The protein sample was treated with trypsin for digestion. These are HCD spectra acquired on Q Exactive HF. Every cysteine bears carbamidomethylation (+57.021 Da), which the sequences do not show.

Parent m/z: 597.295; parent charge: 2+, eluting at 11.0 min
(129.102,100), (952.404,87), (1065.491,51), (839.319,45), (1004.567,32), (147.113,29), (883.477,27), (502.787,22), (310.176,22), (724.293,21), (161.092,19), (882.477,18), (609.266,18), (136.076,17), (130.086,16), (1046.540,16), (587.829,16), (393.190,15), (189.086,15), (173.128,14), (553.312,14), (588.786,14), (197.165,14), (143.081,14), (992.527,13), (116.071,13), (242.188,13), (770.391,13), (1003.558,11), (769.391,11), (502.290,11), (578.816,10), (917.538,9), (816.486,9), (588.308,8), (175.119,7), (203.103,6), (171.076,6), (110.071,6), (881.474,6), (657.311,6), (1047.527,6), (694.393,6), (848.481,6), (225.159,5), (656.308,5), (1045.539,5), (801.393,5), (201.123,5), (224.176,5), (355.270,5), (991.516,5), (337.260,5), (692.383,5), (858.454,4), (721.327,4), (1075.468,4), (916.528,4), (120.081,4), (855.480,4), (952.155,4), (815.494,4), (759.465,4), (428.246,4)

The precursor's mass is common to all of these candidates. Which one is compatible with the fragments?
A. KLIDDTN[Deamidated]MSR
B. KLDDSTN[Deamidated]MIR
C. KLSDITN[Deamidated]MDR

Best fit: A
Ion types: b and y; matched: 10 for A, 4 for B and 4 for C.

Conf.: 98%
Peak labels: 175.12 -> y1; 393.19 -> y3; 609.27 -> y5; 724.29 -> y6; 839.32 -> y7; 952.40 -> y8; 1065.49 -> y9; 242.19 -> b2; 355.27 -> b3; 801.39 -> b7; 224.18 -> b2-H2O; 225.16 -> b2-NH3; 337.26 -> b3-H2O; 588.79 -> parent-NH3++